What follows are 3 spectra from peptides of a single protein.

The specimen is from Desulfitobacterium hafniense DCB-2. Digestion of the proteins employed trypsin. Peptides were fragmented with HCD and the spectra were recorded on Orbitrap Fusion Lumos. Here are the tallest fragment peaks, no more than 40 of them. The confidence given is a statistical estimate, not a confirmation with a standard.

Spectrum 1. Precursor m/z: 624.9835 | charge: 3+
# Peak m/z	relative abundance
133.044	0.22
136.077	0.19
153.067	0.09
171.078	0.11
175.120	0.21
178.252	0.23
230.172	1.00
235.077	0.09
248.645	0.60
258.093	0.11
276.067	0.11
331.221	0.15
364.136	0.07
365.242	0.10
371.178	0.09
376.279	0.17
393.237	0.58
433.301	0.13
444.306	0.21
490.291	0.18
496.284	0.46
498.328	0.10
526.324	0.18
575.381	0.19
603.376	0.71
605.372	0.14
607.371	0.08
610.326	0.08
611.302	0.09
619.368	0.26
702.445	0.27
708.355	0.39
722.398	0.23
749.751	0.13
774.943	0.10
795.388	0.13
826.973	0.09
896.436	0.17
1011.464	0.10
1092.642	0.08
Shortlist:
- [TMT6plex]-YPIVC[Carbamidomethyl]DTSPC[Carbamidomethyl]LYR: 99%
Ions assigned: cleaved tag at 230.172; b3+ at 603.376; b1+ at 393.237; y5+ at 708.355; b4+ at 702.445; imm. C(cam) at 133.044; y1+ at 175.120; imm. Y at 136.077; a3+ at 575.381; b2+ at 490.291; y7+ at 896.436; y6+ at 795.388; y8+ at 1011.464; a1+ at 365.242; y4+ at 611.302; int. PC[Carbamidomethyl]L at 371.178

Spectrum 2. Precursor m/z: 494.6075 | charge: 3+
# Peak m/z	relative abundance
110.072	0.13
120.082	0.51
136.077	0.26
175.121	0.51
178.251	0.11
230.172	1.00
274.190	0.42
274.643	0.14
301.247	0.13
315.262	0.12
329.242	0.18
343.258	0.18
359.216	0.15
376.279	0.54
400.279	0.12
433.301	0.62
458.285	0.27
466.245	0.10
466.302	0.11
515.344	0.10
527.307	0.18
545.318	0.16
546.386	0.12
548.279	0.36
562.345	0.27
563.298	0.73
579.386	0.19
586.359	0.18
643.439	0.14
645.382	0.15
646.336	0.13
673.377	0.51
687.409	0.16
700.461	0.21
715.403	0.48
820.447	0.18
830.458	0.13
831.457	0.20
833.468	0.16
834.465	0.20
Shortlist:
- [TMT6plex]-EVSQFVPYQR: 99%
Ions assigned: cleaved tag at 230.172; y4+ at 563.298; b4+ at 673.377; y1+ at 175.121; imm. F at 120.082; b2+ at 458.285; imm. Y at 136.077; b3-H2O+ at 527.307; b5+ at 820.447; b3+ at 545.318; b1+ at 359.216; a4+ at 645.382; y3+ at 466.245

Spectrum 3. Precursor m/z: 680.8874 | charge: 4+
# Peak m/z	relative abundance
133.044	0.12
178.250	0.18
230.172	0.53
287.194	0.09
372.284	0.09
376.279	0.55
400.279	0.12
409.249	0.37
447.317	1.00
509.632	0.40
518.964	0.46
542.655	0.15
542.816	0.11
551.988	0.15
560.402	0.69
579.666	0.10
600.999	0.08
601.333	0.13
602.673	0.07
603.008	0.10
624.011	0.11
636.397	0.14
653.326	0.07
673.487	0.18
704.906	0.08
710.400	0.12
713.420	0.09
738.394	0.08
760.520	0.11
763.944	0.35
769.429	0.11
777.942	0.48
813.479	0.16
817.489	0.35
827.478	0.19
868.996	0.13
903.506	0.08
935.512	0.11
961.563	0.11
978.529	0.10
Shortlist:
- [TMT6plex]-DK[TMT6plex]DQRPLNEVM[Oxidation]C[Carbamidomethyl]SLLAK[TMT6plex]: 99%
Ions assigned: y2+ at 447.317; y3+ at 560.402; y1+ at 376.279; cleaved tag at 230.172; b9++ at 777.942; b9+++ at 518.964; b3++ at 409.249; b3+ at 817.489; b10++ at 827.478; y4+ at 673.487; b10+++ at 551.988; b11+++ isotope at 601.333; imm. C(cam) at 133.044; b9-NH3++ at 769.429; b5-NH3++ at 542.816; y5+ at 760.520; b8++ at 713.420; b11+++ at 600.999; b8-NH3++ at 704.906

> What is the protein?
D-lactate dehydrogenase (cytochrome) (Dhaf_3228, B8G1J4).

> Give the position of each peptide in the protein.
EVSQFVPYQR (43-52), DKDQRPLNEVMCSLLAK (763-779), YPIVCDTSPCLYR (828-840).

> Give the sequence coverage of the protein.
40/978 residues (4%).